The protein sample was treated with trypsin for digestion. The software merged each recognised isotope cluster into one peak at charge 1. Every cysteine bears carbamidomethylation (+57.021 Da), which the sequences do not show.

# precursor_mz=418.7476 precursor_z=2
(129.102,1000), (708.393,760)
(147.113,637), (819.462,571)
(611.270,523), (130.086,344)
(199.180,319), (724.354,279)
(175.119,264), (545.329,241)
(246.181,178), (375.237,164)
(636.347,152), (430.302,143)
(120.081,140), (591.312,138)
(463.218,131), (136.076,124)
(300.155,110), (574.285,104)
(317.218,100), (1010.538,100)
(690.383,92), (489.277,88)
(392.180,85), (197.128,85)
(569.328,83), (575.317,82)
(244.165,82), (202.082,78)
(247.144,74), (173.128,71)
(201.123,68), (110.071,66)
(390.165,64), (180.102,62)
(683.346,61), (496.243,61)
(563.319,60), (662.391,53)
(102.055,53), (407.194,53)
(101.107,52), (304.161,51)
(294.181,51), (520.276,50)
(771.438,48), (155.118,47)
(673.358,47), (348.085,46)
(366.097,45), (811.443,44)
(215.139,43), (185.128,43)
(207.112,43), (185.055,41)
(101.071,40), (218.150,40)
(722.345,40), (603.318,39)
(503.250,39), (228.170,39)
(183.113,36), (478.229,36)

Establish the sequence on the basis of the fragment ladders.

Given a precursor m/z of 418.7476 and a charge of 2+, the neutral mass equals 835.481 Da.

The y series goes from the C-terminus, and its starting value is water plus a proton (19.018):
y1 147.113: +128.095 = K
y2 246.181: +99.068 = V
y3 317.218: +71.037 = A
y4 430.302: +113.084 = L/I
y5 545.329: +115.027 = D
y6 708.393: +163.064 = Y
From the last y ion to the whole peptide (MH+): 128.09 = K

b ions in order from the N-terminus, measured from a proton (1.007):
b ion 407.194: +406.187 = a gap (residues unknown)
b ion 520.276: +113.082 = L/I
b ion 591.312: +71.036 = A
b ion 690.383: +99.071 = V
MH+ minus water minus the last b ion: 128.09 = K

The peptide KYDIAVK is the match, with a theoretical mass of 835.480 Da. The masses do not tell L from I, so that choice is not read from the ladders.

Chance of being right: 99%
What each peak is:
a1	101.11
y1-H2O	129.10
y1-NH3	130.09
imm. Y	136.08
y1	147.11
y2-H2O	228.17
y2	246.18
internal DIA	300.16
y3	317.22
b3-NH3	390.17
internal YDI	392.18
b3	407.19
y4	430.30
internal YDIA	463.22
b4-NH3	503.25
b4	520.28
y5	545.33
a5	563.32
b5-NH3	574.29
b5	591.31
a6	662.39
b6-NH3	673.36
b6	690.38
y6	708.39